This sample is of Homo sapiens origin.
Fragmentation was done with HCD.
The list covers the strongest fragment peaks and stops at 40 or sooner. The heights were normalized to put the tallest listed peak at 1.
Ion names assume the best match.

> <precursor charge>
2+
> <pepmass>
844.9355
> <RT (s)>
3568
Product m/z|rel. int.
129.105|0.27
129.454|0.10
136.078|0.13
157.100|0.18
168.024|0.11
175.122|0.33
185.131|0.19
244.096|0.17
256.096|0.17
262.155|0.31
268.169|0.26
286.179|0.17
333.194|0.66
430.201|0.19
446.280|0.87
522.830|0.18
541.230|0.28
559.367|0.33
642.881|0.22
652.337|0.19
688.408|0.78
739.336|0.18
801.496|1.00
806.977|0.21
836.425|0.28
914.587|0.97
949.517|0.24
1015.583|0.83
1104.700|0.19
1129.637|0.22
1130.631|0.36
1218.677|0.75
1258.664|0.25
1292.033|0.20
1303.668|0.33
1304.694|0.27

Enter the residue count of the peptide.
A total of 15 residues.

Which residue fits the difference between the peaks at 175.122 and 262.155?
Observed 87.033, residue mass 87.032, matched to serine (S).

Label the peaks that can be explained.
175.122 is y1 | 262.155 is y2 | 333.194 is y3 | 446.280 is y4 | 559.367 is y5 | 688.408 is y6 | 801.496 is y7 | 914.587 is y8 | 157.100 is b1 | 430.201 is b4 | 541.230 is b5-H2O | 129.105 is a1 | 185.131 is int(LA)

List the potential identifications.
- [+43.0058]-LGTDEDTLIEILASR - almost certain

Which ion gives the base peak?
m/z 801.496, ion y7, the last 7 residues (IEILASR), charge 1+.

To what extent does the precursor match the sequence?
With a calculated m/z of 844.9387, the error comes to -3.8 ppm.

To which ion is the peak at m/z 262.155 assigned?
The ion y2 gives the peak at m/z 262.155; it corresponds to the last 2 residues (SR), charge 1+.